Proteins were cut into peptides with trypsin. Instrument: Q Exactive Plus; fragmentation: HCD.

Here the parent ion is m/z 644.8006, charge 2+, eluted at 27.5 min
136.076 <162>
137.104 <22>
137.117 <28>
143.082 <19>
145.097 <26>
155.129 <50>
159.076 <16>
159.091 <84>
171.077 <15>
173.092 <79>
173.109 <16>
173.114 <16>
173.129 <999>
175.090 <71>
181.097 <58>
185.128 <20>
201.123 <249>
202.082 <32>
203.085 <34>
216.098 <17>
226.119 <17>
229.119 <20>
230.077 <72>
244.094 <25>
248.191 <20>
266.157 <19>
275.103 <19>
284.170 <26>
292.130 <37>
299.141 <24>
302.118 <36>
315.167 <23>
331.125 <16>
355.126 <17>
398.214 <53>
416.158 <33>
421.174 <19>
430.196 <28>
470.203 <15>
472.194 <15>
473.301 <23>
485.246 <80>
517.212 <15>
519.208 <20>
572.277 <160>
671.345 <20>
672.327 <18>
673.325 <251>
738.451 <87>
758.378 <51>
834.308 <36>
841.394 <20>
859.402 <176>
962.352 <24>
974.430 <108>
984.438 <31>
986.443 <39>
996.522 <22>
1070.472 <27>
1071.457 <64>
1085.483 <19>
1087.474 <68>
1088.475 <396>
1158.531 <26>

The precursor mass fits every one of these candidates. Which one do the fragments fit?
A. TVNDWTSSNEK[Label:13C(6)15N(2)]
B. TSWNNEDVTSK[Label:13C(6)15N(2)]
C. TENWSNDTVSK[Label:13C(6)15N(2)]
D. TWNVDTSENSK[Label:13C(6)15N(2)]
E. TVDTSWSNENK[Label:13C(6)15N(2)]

A, sequence TVNDWTSSNEK[Label:13C(6)15N(2)].

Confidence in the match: 99%
Ion assignments: y1 (155.129) | y2 (284.170) | y3 (398.214) | y4 (485.246) | y5 (572.277) | y6 (673.325) | y7 (859.402) | y8 (974.430) | y9 (1088.475) | b2 (201.123) | b3 (315.167) | b4 (430.196) | y1-H2O (137.117) | y2-H2O (266.157) | y7-H2O (841.394) | y9-H2O (1070.472) | y9-NH3 (1071.457) | a2 (173.129) | internal-SN (202.082) | internal-NE-CO (216.098) | internal-ND (230.077) | internal-NE (244.094) | internal-SNE (331.125) | internal-NDW (416.158) | imm W (159.091)